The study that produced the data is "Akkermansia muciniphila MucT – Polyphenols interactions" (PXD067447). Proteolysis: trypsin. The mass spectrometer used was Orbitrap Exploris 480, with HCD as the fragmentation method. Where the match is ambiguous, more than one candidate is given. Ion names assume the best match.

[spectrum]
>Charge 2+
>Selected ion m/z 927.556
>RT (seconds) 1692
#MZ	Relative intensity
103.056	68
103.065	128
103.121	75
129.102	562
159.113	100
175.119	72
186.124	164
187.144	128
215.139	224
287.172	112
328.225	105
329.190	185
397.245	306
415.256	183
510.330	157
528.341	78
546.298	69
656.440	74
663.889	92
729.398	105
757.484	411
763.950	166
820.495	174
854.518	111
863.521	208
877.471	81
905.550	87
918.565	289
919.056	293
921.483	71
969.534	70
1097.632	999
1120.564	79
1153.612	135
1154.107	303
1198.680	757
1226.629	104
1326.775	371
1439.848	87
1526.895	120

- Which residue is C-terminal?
  Lysine (K)

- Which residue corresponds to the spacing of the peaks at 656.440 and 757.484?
  Gap: 101.044 | Match: threonine (T) | Residue mass: 101.048

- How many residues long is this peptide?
  It has 16 residues.

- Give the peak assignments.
  546.298 y4, 1097.632 y9, 1198.680 y10, 1326.775 y11, 663.889 y11(2+), 1439.848 y12, 1526.895 y13, 763.950 y13(2+), 820.495 y14(2+), 215.139 b2, 328.225 b3, 415.256 b4, 528.341 b5, 656.440 b6, 757.484 b7, 129.102 y1-18, 397.245 b4-18, 510.330 b5-18, 187.144 a2, 918.565 precursor-18(2+), 919.056 precursor-17(2+)

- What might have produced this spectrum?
  TLLSLKTPEVIIRNEK
Estimated probability: 0.99
Other candidates: none found

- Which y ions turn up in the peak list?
  y4, y9, y10, y11, y12, y13 and y14.

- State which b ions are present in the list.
  b2, b3, b4, b5, b6 and b7.